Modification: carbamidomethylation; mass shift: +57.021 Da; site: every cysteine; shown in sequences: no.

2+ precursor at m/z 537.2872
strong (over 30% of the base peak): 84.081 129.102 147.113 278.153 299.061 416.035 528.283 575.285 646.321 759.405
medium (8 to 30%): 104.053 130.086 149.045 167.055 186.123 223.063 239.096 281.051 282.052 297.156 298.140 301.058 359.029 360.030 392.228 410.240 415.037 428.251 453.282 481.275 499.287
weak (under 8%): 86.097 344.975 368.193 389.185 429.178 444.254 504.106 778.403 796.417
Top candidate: EGKLAPAEMK, confident, 99%
Mods: none; Calculated monoisotopic mass: 1072.5587 Da; Intensity explained: 64%; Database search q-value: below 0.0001; From protein: Dihydrolipoamide acetyltransferase component of pyruvate dehydrogenase complex (BATR1942_05070, A0ABM5LW19); Stretches of unproven order: E1-G2, P6-E8
Marked peaks: 84.081 [immonium K-NH3] | 86.097 [immonium L/I] | 104.053 [immonium M] | 129.102 [y1-H2O] | 130.086 [y1-NH3] | 147.113 [y1] | 186.123 [internal GK] | 278.153 [y2] | 297.156 [b3-H2O] | 298.140 [b3-NH3] | 389.185 [y3-H2O] | 410.240 [b4-H2O] | 428.251 [b4] | 429.178 [internal PAEM] | 444.254 [y8++] | 481.275 [b5-H2O] | 499.287 [b5] | 528.283 [precursor-H2O++] | 575.285 [y5] | 646.321 [y6] | 759.405 [y7] | 778.403 [b8-H2O] | 796.417 [b8]

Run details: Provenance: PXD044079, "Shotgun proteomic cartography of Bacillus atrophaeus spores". Organism(s): Bacillus atrophaeus ATCC 9372. Experimental condition: strain: ATCC 9372; material: spores; extract: SDS-PAGE single band, trypsin digest. Proteins were cut into peptides with trypsin. Measured on Q Exactive HF.